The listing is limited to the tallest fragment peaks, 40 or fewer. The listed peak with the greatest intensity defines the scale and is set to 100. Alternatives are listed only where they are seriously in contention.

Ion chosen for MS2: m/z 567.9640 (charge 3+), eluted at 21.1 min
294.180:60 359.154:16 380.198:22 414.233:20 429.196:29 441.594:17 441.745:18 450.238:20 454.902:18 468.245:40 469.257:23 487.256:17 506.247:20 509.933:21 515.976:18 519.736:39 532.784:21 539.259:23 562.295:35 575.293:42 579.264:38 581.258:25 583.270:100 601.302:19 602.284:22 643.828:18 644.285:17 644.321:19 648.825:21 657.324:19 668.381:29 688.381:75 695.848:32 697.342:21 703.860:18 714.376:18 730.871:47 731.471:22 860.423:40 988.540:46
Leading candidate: ELKDDLKGDLSGHFK
Estimated confidence: very likely
Mods: none; Explained intensity: 51%; Source protein: Annexin A3 (ANXA3, A0AC11B6B5); Residues: 67-81; Organism: Ovis aries
Explained peaks: 294.18 [y2] | 575.29 [y5] | 688.38 [y6] | 860.42 [y8] | 988.54 [y9] | 487.26 [y13^3+] | 714.38 [b6] | 450.24 [b8^2+] | 657.32 [y12-18^2+] | 468.25 [b4-18] | 583.27 [b5-18] | 697.34 [b6-17] | 695.85 [b13-18^2+] | 562.30 [precursor-17^3+] | 359.15 [internal KDD] | 414.23 [internal DLKG]

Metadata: The sample was obtained from Ovis aries. Proteomic profiling of biodegradable small-diameter tissue-engineered vascular grafts explanted from the sheep carotid artery after long-term implantation, to find molecular signatures of graft remodelling or failure. Grafts are compared with intact contralateral carotid arteries from the same animals. Digestion was done with trypsin. Instrument: timsTOF Pro.